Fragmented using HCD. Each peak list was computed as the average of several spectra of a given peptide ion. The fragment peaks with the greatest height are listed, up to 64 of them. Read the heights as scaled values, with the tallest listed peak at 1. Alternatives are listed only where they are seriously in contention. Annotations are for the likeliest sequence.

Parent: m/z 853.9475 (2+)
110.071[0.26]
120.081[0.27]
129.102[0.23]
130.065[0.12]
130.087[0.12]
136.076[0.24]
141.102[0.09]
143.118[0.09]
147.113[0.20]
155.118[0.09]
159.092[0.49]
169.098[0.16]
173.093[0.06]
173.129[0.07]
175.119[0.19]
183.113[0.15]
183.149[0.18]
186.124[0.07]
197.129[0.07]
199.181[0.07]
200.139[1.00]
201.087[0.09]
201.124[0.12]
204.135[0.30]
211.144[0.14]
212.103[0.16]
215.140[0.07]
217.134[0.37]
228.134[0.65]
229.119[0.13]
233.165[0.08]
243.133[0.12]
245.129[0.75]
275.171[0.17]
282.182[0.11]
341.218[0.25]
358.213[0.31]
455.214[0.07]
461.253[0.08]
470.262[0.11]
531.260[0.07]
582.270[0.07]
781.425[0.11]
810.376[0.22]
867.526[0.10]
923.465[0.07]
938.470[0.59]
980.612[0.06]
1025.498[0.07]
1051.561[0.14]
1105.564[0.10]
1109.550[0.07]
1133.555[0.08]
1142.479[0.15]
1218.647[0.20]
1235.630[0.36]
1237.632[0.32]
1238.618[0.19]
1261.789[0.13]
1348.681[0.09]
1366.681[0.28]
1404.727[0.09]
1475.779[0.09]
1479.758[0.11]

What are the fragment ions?
  159.09 imm W
  169.10 y1
  200.14 a2
  228.13 b2
  341.22 b3
  470.26 b4
  938.47 y9
  1051.56 y10
  1237.63 y11
  1238.62 y11+i
  1348.68 y12-H2O
  1366.68 y12
  1479.76 y13

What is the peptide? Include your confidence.
NLIEWLPGSTIWAGK, carrying a sodium ion in place of a proton (+21.982 Da) at an undetermined site - firm

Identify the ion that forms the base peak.
Identity of m/z 200.139: a2 - the first 2 residues (NL), charge 1+, minus CO.